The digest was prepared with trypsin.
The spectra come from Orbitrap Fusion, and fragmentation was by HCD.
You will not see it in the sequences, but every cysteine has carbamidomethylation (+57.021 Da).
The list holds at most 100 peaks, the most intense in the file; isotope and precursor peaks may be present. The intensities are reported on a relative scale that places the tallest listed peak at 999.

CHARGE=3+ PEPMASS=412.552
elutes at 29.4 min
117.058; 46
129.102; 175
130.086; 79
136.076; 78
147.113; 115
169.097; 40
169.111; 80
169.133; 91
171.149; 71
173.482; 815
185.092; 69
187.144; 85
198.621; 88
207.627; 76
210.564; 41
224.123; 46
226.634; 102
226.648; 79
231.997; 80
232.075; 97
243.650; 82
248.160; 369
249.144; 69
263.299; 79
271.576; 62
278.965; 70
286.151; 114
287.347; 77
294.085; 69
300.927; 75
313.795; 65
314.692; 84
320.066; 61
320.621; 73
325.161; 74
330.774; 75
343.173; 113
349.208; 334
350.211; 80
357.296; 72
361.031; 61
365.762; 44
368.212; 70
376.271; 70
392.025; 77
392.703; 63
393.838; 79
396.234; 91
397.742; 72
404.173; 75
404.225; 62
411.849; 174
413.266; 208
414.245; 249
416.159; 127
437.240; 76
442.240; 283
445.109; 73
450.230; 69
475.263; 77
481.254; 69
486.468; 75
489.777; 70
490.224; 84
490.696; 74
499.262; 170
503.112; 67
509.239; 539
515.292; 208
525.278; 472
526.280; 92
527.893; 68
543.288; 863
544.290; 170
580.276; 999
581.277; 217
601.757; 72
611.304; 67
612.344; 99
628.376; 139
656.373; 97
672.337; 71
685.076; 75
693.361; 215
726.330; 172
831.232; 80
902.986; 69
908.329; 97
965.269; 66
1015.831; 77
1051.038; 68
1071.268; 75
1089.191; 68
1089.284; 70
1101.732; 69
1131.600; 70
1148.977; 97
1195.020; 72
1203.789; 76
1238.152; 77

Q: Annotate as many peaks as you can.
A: {"129.102": "y1-H2O", "130.086": "y1-NH3", "147.113": "y1", "248.160": "y2", "286.151": "b2", "325.161": "b3-H2O", "343.173": "b3", "349.208": "y3", "350.211": "y3 M+1", "414.245": "a4", "442.240": "b4", "509.239": "y4", "515.292": "a5", "525.278": "b5-H2O", "526.280": "b5-H2O M+1", "543.288": "b5", "544.290": "b5 M+1", "580.276": "y5", "581.277": "y5 M+1", "628.376": "a6", "656.373": "b6", "693.361": "y6"}

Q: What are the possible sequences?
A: ERGVTIACTTK
Assignment confidence: 99%
Other contenders: none close

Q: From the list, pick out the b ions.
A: b2, b3, b4, b5 and b6.

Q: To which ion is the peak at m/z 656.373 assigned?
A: The identity of the m/z 656.373 peak is b6: the first 6 residues (ERGVTI), charge 1+.